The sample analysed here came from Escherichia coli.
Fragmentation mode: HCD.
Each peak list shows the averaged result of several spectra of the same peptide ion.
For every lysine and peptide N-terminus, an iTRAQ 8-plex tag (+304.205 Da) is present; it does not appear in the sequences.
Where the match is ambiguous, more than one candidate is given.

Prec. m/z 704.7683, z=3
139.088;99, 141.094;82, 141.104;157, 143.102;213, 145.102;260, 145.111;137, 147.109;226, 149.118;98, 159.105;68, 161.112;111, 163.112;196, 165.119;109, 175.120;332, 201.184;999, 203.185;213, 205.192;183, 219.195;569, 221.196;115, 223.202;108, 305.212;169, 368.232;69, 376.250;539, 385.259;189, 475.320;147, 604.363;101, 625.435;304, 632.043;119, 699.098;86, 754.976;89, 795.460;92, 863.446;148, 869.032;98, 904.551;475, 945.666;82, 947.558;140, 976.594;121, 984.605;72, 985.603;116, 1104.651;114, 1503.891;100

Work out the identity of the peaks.
y1: 175.12
tag ion: 305.21
y3-NH3: 368.23
b1: 376.25
y3: 385.26
b2: 475.32
b3: 604.36
y5^2: 625.44
precursor-NH3^3: 699.10
y8^2: 754.98
b6: 863.45
y10^2: 869.03

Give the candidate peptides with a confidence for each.
AVESGDKKPLR, 99%